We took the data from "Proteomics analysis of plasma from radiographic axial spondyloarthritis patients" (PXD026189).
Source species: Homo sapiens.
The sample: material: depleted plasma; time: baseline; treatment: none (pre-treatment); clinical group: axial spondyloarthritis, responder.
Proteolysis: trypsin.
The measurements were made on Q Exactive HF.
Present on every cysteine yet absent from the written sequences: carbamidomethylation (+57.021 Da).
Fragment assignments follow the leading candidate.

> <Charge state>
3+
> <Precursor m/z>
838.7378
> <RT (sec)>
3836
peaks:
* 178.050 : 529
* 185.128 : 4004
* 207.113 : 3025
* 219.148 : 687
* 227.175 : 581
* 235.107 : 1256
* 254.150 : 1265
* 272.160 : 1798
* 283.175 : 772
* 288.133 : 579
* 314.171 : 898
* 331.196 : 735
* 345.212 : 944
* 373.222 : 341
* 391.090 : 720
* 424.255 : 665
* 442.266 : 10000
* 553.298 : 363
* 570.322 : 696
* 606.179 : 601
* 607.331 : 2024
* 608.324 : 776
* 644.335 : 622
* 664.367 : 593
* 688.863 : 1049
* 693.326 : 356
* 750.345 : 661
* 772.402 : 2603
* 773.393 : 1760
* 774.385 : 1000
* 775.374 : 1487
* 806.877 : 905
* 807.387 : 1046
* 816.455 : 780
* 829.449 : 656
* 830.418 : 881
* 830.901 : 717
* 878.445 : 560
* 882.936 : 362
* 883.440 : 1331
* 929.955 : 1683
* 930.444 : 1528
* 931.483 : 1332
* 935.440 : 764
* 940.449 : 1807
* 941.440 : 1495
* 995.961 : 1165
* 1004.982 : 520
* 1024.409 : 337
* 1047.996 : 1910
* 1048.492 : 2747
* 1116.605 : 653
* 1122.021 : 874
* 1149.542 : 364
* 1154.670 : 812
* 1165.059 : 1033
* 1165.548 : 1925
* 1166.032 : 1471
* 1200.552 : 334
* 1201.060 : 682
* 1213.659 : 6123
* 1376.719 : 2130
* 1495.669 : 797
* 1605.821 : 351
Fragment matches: 442.27 [y4], 1213.66 [y11], 185.13 [b2], 207.11 [SF-CO internal], 1048.49 [y18++ isotope], 1376.72 [y12], 607.33 [y11++], 1048.00 [y18++], 940.45 [y16++], 272.16 [b3], 931.48 [y8], 883.44 [y15++ isotope], 254.15 [b3-H2O], 235.11 [SF internal], 995.96 [y17-NH3++], 688.86 [y12++], 1165.06 [y20++], 345.21 [y3], 816.46 [y7], 283.18 [PGK internal], 391.09 [N[Deamidated]CD internal], 570.32 [y5], 1201.06 [y21++ isotope], 424.26 [y4-H2O], 1116.61 [y10], 553.30 [y5-NH3], 882.94 [y15++], 1024.41 [b9], 1200.55 [y21++]
Plausible peptides:
  IASFSQN[Deamidated]CDIYPGKDFVQPPTK via the M+1 peak	possible
  IASFSQ[Deamidated]N[Deamidated]CDIYPGKDFVQPPTK	possible
Deamidation and a 13C precursor both add about 1 Da.
From protein: Kininogen-1 (KNG1, P01042) | Residues: 241-262